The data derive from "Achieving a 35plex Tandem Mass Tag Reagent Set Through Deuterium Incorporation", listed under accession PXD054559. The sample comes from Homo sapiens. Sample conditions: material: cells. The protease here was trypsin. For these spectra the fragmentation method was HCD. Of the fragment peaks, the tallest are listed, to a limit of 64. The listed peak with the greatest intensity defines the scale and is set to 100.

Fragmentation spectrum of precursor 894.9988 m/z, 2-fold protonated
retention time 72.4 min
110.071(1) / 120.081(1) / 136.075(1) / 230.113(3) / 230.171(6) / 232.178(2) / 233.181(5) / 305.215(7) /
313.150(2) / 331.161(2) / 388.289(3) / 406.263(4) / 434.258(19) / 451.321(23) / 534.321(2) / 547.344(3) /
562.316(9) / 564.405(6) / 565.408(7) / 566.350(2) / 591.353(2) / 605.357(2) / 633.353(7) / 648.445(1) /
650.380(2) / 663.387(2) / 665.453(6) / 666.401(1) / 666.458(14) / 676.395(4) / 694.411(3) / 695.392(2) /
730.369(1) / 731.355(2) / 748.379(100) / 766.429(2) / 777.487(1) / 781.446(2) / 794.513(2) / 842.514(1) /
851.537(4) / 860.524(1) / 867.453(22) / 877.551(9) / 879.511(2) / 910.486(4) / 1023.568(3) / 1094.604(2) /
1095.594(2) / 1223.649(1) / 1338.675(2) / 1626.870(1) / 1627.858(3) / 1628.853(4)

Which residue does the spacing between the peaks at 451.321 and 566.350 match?
Gap 115.029: aspartate (D), residue mass 115.027.

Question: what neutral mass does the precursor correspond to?
1787.983 Da. Working: subtract the proton mass 1.00728 from the m/z, then multiply by 2.

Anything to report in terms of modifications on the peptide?
Yes, specifically a TMTpro tag on the N-terminus and a TMTpro tag on K10.

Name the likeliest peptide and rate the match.
1. [+304.2071]-ELFSELAEDK[+304.2071] (confident, 99%)

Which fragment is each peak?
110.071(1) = none / 120.081(1) = immonium F / 136.075(1) = none / 230.113(3) = none / 230.171(6) = none / 232.178(2) = none / 233.181(5) = none / 305.215(7) = whole tag /
313.150(2) = none / 331.161(2) = none / 388.289(3) = none / 406.263(4) = a1 / 434.258(19) = b1 / 451.321(23) = y1 / 534.321(2) = none / 547.344(3) = b2 /
562.316(9) = none / 564.405(6) = none / 565.408(7) = none / 566.350(2) = y2 / 591.353(2) = none / 605.357(2) = none / 633.353(7) = none / 648.445(1) = none /
650.380(2) = none / 663.387(2) = none / 665.453(6) = none / 666.401(1) = none / 666.458(14) = none / 676.395(4) = b3-H2O / 694.411(3) = b3 / 695.392(2) = y3 /
730.369(1) = none / 731.355(2) = none / 748.379(100) = none / 766.429(2) = y4 / 777.487(1) = none / 781.446(2) = b4 / 794.513(2) = none / 842.514(1) = none /
851.537(4) = none / 860.524(1) = none / 867.453(22) = none / 877.551(9) = none / 879.511(2) = y5 / 910.486(4) = b5 / 1023.568(3) = b6 / 1094.604(2) = b7 /
1095.594(2) = y7 / 1223.649(1) = b8 / 1338.675(2) = b9 / 1626.870(1) = none / 1627.858(3) = none / 1628.853(4) = none

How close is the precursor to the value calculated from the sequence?
The error is +1.6 ppm relative to the theoretical m/z of 894.9974.